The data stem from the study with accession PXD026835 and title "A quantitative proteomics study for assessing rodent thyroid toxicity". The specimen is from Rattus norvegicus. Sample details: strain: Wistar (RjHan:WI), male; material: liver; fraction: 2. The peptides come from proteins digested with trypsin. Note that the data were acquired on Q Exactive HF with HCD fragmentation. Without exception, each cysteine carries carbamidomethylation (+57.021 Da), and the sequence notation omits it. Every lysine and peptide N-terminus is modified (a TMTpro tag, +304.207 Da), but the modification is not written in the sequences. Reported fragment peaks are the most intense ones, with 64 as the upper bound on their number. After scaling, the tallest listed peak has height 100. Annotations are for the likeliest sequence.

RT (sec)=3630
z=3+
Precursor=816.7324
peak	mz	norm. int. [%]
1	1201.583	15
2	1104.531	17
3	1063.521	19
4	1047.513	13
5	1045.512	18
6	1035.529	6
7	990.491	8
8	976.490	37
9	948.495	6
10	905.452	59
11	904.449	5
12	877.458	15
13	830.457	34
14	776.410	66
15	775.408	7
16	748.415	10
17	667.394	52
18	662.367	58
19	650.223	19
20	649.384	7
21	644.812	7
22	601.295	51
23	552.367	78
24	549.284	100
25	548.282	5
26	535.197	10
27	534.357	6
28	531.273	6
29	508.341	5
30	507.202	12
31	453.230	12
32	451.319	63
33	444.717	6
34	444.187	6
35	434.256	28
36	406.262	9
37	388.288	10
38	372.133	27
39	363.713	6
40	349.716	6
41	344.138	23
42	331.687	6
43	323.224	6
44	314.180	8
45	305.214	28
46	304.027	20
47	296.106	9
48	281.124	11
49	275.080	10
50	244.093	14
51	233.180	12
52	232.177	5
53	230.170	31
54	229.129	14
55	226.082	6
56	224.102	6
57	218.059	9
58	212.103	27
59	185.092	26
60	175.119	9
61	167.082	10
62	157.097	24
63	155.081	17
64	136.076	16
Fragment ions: 451.319 is y1 +K; 552.367 is y2 +T; 667.394 is y3 +D; 830.457 is y4 +Y; 990.491 is y5 +C; 1047.513 is y6 +G; 1104.531 is y7 +G; 1201.583 is y8 +P; 601.295 is y8(2+); 644.812 is y9(2+) +S; 434.256 is b1 +E; 549.284 is b2 +D; 662.367 is b3 +L; 776.410 is b4 +N; 905.452 is b5 +E; 976.490 is b6 +A; 1063.521 is b7 +S; 534.357 is y2-H2O; 649.384 is y3-H2O; 531.273 is b2-H2O; 1045.512 is b7-H2O; 406.262 is a1; 748.415 is a4; 877.458 is a5; 948.495 is a6; 1035.529 is a7; 155.081 is PG internal; 157.097 is SP-CO internal; 167.082 is SP-H2O internal; 185.092 is SP internal; 212.103 is PGG internal; 218.059 is GC internal; 226.082 is NE-H2O internal; 244.093 is NE internal; 275.080 is GGC internal; 372.133 is PGGC internal; 535.197 is PGGCY internal; 650.223 is PGGCYD internal; 136.076 is immonium Y; 305.214 is intact tag
Candidate peptides:
- EDLNEASPSPGGCYDTK (secure)
Calculated monoisotopic mass: 2447.1772 Da
Precursor mass error: -0.7 ppm
Matched intensity: 81%
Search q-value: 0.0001
Precursor neutral mass: 2447.175 Da